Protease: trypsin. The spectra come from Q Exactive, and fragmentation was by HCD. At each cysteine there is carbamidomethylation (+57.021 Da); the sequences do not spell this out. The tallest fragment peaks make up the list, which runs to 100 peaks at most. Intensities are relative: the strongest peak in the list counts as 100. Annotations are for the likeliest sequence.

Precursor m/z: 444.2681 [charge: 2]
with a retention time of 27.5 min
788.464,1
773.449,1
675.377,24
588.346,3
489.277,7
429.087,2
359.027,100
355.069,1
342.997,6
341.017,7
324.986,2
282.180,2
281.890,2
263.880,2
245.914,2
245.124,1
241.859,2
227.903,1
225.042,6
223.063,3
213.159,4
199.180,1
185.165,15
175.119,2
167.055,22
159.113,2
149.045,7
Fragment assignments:
  175.119 y1 +R
  489.277 y5
  588.346 y6 +V
  675.377 y7 +S
  788.464 y8 +I
  213.159 b2 +VI
  245.124 y2-17
  282.180 b3-18
  185.165 a2
Proposed sequence: VISVGGLSR, 99%
Monoisotopic mass: 886.5236 Da
Matched intensity: 26%
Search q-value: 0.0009
Stretches of unproven order: G5-S8